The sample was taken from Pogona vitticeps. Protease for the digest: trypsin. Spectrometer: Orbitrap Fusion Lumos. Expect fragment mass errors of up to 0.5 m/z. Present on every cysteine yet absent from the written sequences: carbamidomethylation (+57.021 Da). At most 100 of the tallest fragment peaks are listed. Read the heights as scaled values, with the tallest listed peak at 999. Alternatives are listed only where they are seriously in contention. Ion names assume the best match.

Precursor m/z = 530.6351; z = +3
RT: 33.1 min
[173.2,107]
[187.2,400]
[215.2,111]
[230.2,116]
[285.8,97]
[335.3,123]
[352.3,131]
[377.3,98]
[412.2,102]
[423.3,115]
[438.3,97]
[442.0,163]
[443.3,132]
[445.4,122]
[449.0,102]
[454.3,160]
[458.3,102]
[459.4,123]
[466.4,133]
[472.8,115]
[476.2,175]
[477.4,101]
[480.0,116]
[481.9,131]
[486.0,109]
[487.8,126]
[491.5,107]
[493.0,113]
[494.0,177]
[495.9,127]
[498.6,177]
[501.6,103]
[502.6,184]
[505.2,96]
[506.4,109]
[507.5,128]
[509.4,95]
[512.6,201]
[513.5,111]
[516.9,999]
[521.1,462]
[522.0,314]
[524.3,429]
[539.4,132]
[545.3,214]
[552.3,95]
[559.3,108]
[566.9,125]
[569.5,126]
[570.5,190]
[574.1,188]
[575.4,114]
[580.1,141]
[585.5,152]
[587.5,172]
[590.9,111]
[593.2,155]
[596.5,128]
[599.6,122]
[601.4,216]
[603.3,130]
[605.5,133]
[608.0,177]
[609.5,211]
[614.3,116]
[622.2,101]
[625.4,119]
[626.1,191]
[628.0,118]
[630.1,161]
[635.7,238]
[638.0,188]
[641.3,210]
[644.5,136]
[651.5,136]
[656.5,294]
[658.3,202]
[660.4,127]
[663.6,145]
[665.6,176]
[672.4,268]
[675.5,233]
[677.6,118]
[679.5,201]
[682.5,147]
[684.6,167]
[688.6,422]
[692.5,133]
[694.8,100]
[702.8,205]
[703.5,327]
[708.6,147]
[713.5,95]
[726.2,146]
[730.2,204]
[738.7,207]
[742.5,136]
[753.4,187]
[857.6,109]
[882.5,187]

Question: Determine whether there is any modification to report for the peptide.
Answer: No reportable modification.

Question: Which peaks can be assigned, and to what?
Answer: a2 (187.2) | b2 (215.2) | y8++ (442.0) | b5 (545.3) | b10++ (559.3) | y11++ (638.0) | y12++ (688.6) | y8 (882.5)

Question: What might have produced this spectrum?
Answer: TITKTYPQSPKTPK, fairly high, 95%

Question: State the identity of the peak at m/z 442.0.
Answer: m/z 442.0 is due to y8++, that is, the last 8 residues (PQSPKTPK), charge 2+.

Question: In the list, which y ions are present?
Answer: y8, y11 and y12.

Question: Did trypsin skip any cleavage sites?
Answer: 2 left uncut: after K4 and K11.

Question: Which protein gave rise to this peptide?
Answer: MAP7 domain-containing protein 2 isoform X1 (MAP7D2, A0ABM5FYB8), residues 370 to 383.